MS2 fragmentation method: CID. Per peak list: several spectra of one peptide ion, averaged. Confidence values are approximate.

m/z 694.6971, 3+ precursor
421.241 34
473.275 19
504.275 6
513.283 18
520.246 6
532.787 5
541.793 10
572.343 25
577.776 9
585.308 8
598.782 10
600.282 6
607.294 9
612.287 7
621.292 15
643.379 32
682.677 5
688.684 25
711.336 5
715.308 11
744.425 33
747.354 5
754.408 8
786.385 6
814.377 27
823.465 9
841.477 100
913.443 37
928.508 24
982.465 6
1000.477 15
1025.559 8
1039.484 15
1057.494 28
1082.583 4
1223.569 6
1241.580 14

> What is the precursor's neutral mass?
2081.069 Da, obtained as 3 × (m/z − 1.00728).

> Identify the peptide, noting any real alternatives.
LYWHDVVSGPSPTAVQVAR 99%

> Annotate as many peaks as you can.
y8^2+ at 421.241, y4 at 473.275, y10-18^2+ at 504.275, y10^2+ at 513.283, b9-18^2+ at 520.246, y11-18^2+ at 532.787, y11^2+ at 541.793, y5 at 572.343, b10^2+ at 577.776, y12^2+ at 585.308, b4 at 600.282, b11-18^2+ at 612.287, b11^2+ at 621.292, y6 at 643.379, precursor-18^3+ at 688.684, b13-18^2+ at 711.336, b5 at 715.308, y7 at 744.425, a6 at 786.385, b6 at 814.377, y8-18 at 823.465, y8 at 841.477, b7 at 913.443, y9 at 928.508, b8-18 at 982.465, b8 at 1000.477, y10 at 1025.559, b9-18 at 1039.484, b9 at 1057.494, y11 at 1082.583, b11-18 at 1223.569, b11 at 1241.580

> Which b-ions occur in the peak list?
b4, b5, b6, b7, b8, b9, b10 and b11.